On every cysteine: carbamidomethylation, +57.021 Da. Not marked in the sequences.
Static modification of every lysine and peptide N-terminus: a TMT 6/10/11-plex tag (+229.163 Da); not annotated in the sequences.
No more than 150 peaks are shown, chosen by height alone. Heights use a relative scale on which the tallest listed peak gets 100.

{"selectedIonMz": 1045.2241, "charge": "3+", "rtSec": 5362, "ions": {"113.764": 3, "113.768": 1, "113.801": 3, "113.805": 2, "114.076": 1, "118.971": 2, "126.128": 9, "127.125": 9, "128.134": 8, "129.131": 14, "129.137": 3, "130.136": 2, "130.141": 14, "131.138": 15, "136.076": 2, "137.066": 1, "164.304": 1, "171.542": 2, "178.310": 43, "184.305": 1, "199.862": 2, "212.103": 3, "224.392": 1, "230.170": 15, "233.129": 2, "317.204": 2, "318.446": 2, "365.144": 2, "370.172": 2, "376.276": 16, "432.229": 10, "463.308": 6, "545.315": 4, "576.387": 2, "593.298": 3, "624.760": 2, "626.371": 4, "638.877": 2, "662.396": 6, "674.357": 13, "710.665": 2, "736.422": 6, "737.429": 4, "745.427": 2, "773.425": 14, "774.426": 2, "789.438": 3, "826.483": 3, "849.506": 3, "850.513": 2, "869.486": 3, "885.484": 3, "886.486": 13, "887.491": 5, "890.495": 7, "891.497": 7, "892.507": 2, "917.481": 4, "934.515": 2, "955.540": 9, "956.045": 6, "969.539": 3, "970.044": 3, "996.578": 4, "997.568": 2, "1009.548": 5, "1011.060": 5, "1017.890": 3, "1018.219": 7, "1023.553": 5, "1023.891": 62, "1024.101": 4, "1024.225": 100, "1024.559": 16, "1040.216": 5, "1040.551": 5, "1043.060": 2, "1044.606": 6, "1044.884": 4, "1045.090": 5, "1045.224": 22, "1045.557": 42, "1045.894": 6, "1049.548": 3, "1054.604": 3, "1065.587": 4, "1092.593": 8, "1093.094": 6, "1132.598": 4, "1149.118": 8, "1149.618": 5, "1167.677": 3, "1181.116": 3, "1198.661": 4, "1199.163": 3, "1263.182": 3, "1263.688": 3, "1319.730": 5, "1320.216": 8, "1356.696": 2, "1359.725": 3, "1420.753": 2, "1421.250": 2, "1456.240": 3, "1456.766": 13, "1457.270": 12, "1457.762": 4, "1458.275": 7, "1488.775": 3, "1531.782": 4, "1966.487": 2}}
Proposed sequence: SDLEVPIAIRPTSETVM(+15.99)YPYYSK (prob. 99%)
Calculated monoisotopic mass: 3132.6459 Da | Mass error: +1.5 ppm | Bonds covered: 17 of 22 | Measured neutral mass: 3132.650 Da
Identified fragments: 376.276: y1+, 463.308: y2+, 626.371: y3+, 789.438: y4+, 886.486: y5+, 1049.548: y6+, 1132.598: y17++, 1181.116: y18++, 317.204: b1+, 432.229: b2+, 545.315: b3+, 674.357: b4+, 773.425: b5+, 1054.604: b8+, 1167.677: b9+, 662.396: b10++, 869.486: b14++, 969.539: b16++, 1043.060: b17++, 1149.118: y18-CH4SO++, 745.427: a5+, 1023.891: precursor-CH4SO+++, 1045.224: precursor+++, 136.076: imm(Y), 230.170: whole tag, 126.128: reporter ion, 127.125: reporter ion, 128.134: reporter ion, 129.131: reporter ion, 129.137: reporter ion, 130.136: reporter ion, 130.141: reporter ion, 131.138: reporter ion, 774.426: b5+ isotope, 887.491: y5+ isotope, 970.044: b16++ isotope, 1024.225: precursor-CH4SO+++ isotope, 1024.559: precursor-CH4SO+++ 2nd isotope, 1045.557: precursor+++ isotope, 1045.894: precursor+++ 2nd isotope, 1149.618: y18-CH4SO++ isotope

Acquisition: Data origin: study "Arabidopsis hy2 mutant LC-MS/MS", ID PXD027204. Sample: Arabidopsis thaliana. Experimental condition: strain: Col-4; material: seedlings; genotype: wild type; medium: half-strength Murashige and Skoog, 1% sucrose, agar; fraction: 5. The proteins were cleaved with trypsin. Spectra from Orbitrap Fusion Lumos, fragmentation method HCD.